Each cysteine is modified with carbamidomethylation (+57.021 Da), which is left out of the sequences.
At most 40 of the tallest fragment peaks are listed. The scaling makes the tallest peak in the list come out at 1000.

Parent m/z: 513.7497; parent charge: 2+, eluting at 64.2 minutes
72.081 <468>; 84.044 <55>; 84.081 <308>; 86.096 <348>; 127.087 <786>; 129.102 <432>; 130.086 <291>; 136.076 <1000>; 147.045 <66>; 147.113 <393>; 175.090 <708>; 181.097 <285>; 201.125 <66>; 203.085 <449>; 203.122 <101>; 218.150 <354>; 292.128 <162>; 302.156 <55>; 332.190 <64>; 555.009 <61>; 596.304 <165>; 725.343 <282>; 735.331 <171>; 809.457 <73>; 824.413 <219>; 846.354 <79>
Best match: AMVETYNAK (99%)
Modifications: none
Elemental formula: C44H71N11O15S
Precursor mass error: -0.3 ppm
Backbone bonds with an ion: 6 of 8
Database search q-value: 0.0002
Source protein: N-alpha-acetyltransferase daf-31 (daf-31, O61219)
Position in protein: 97-105
Organism: Caenorhabditis elegans
Peak identities: y1 +K (147.113); y2 +A (218.150); y3 +N (332.190); y5 +TY (596.304); y6 +E (725.343); y7 +V (824.413); b2 +AM (203.085); b3 +V (302.156); y1-H2O (129.102); y1-NH3 (130.086); y2-NH3 (201.125); a2 (175.090); Imm-V (72.081); Imm-E-H2O (84.044); Imm-K-NH3 (84.081); Imm-Y (136.076)

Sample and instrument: The sample material stems from Caenorhabditis elegans. enzyme=trypsin. MS2 spectra: HCD, acquired on Q Exactive HF.